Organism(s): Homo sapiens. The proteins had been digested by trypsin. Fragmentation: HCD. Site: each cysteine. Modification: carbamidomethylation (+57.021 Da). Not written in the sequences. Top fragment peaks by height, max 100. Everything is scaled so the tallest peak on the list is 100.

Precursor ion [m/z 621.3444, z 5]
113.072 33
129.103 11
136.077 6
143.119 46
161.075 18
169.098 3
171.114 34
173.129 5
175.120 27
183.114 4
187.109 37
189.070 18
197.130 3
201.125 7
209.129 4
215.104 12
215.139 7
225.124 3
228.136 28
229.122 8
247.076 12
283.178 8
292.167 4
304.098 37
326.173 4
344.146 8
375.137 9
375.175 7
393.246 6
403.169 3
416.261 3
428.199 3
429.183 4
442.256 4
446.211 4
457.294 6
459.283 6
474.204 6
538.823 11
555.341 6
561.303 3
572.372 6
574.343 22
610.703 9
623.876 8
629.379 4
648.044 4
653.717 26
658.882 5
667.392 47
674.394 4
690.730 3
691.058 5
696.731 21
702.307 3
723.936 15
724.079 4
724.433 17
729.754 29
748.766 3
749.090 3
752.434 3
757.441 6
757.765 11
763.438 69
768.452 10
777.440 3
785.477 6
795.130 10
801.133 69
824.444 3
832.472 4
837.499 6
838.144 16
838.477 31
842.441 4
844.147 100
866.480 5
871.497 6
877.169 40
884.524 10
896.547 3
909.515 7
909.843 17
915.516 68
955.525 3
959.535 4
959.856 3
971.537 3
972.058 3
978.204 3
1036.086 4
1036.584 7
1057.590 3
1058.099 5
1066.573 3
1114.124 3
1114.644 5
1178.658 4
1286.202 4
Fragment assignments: 136.077 (immonium Y), 143.119 (a2+), 161.075 (internal-GM-CO), 169.098 (internal-SV-H2O), 171.114 (b2+), 173.129 (internal-TV-CO), 175.120 (y1+), 183.114 (internal-TV-H2O), 187.109 (internal-SV), 189.070 (internal-GM), 197.130 (internal-LT-H2O), 201.125 (internal-TV), 215.104 (internal-DV), 215.139 (internal-LT), 228.136 (b3+), 229.122 (internal-VE), 247.076 (internal-MD), 292.167 (internal-YK), 304.098 (internal-GMD), 344.146 (internal-DVE), 375.137 (internal-AGMD), 393.246 (y7++), 403.169 (internal-GMDV), 442.256 (y4-NH3+), 446.211 (a5+), 457.294 (y8++), 459.283 (y4+), 474.204 (b5+), 538.823 (y9++), 555.341 (y5-NH3+), 572.372 (y5+), 574.343 (y10++), 610.703 (y16+++), 623.876 (y11++), 653.717 (y17+++), 658.882 (y12-NH3++), 667.392 (y12++), 696.731 (y18+++), 723.936 (y13++), 724.433 (y13++ isotope), 729.754 (y19+++), 763.438 (y20+++), 768.452 (y7-NH3+), 785.477 (y7+), 801.133 (y21+++), 837.499 (y15++), 844.147 (y22+++), 877.169 (y23+++), 896.547 (y8-NH3+), 915.516 (y24+++), 978.204 (y26+++), 1036.086 (y18-NH3++), 1036.584 (y18-NH3++ isotope)
Top candidate: VAGMDVELTVEERNLLSVAYKNVIGARR
Estimated confidence: almost certain
Mods: none; Chemical formula: C134H228N40O42S; Monoisotopic mass: 3101.6656 Da; Precursor mass error: +6.5 ppm; Bond coverage: 22 of 27; Source protein: 14-3-3 protein epsilon (YWHAE, P62258); Observed mass: 3101.686 Da; Order taken from the database: V1-A2, N14-L15, N22-V23, G25-R27